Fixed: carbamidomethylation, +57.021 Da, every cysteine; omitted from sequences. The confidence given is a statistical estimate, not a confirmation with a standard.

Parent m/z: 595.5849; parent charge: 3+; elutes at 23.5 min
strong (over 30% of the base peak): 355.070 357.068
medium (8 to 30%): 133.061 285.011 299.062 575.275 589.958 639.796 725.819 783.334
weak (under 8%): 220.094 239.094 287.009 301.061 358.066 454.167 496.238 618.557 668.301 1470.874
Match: RERPEHADSAEGDDSN (prob. 0.90)
Formula: C68H105N25O32; Mass error: -1.6 ppm; Intensity explained: 38%; Backbone bonds with an ion: 7 of 15; Precursor neutral mass: 1783.733 Da; Specificity: one end was not made by the enzyme; Order not shown by the fragments: R1-D8, S9-A10
Interpreted peaks: 133.061 (y1) | 220.094 (y2) | 496.238 (b8++) | 575.275 (b10++) | 639.796 (b11++) | 668.301 (b12++) | 725.819 (b13++) | 783.334 (b14++)

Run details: The sample derives from Pseudomonas putida KT2440. Experimental condition: strain: PaW85 (KT2440 isogenic); material: whole cells; genotype: rluA deletion; medium: M9 glucose + casamino acids; time: mid-log phase. Digestion enzyme: trypsin. Acquired on LTQ Orbitrap XL.